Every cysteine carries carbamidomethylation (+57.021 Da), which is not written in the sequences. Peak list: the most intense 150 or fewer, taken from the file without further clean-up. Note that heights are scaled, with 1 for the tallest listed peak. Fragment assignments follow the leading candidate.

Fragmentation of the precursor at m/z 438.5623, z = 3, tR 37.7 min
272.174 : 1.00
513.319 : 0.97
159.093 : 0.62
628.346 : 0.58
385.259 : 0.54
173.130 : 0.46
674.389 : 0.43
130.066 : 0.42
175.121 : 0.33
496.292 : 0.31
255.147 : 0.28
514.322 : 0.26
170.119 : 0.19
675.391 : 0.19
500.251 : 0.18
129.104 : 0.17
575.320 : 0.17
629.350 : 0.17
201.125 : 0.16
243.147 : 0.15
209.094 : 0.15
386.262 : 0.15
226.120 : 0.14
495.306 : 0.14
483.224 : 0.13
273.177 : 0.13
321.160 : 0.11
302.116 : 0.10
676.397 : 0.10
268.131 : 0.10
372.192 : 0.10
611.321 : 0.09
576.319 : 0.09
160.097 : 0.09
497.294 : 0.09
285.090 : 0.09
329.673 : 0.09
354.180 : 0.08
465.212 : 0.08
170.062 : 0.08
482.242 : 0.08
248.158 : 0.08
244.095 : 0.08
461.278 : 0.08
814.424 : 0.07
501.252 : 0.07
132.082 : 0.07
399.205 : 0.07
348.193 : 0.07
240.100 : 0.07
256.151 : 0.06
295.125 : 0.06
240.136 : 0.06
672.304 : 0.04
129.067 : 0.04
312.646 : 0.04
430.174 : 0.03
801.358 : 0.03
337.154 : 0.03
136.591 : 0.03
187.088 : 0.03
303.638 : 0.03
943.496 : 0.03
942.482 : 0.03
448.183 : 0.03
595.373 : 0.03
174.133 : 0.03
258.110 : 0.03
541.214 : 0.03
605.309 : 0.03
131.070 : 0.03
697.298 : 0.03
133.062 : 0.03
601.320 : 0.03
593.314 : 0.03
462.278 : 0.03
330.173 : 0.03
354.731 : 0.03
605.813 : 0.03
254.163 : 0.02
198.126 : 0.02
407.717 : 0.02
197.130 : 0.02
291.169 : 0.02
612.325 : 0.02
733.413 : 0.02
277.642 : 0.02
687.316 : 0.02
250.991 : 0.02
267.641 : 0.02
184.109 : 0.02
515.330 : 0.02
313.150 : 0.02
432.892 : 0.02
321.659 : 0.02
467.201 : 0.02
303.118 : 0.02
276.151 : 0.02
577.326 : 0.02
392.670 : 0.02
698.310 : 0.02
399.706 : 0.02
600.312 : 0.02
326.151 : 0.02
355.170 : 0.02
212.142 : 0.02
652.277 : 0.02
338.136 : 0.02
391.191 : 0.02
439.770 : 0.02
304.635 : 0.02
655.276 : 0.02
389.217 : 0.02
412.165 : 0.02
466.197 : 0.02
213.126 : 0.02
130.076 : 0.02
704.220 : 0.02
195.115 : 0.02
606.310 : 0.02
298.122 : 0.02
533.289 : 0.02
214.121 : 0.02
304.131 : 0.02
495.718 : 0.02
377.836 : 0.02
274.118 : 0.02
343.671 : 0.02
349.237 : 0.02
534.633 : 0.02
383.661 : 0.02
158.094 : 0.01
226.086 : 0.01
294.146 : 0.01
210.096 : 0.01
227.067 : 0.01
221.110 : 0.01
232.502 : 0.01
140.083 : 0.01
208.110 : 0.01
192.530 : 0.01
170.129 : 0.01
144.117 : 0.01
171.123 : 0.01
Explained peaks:
| m/z | ion |
|---|---|
| 136.591 | y2(2+) |
| 158.094 | y1-NH3 |
| 159.093 | imm W |
| 160.097 | imm W+i |
| 175.121 | y1 |
| 226.120 | b2-NH3 |
| 240.100 | internal EQ-H2O |
| 243.147 | b2 |
| 244.095 | internal DQ |
| 254.163 | y2-H2O |
| 255.147 | y2-NH3 |
| 256.151 | y2-NH3+i |
| 258.110 | internal EQ |
| 272.174 | y2 |
| 273.177 | y2+i |
| 274.118 | internal WD-CO |
| 302.116 | internal WD |
| 303.118 | internal WD+i |
| 343.671 | b5(2+) |
| 354.180 | b3-H2O |
| 372.192 | b3 |
| 385.259 | y3 |
| 386.262 | y3+i |
| 392.670 | b6-NH3(2+) |
| 399.205 | y6-NH3(2+) |
| 399.706 | y6-NH3(2+)+i |
| 407.717 | y6(2+) |
| 430.174 | internal QWD |
| 465.212 | b7(2+) |
| 482.242 | b4-H2O |
| 483.224 | b4-NH3 |
| 495.306 | y4-H2O |
| 496.292 | y4-NH3 |
| 497.294 | y4-NH3+i |
| 500.251 | b4 |
| 501.252 | b4+i |
| 513.319 | y4 |
| 514.322 | y4+i |
| 600.312 | y9(2+) |
| 611.321 | y5-NH3 |
| 612.325 | y5-NH3+i |
| 628.346 | y5 |
| 629.350 | y5+i |
| 801.358 | b6 |
| 814.424 | y6 |
| 942.482 | y7 |
Peptide: NKEQWDQLPR - 0.99
PTMs: none; Monoisotopic mass: 1312.6524 Da; Precursor mass error: +9.6 ppm; Matched intensity: 60%; From protein: Ubiquitin conjugation factor E4 B (UBE4B, O95155); Protein positions: 1057-1066; Observed mass: 1312.665 Da; Order taken from the database: none

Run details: Organism of origin: Homo sapiens. Proteins were digested with trypsin. Peptide fragmentation: HCD.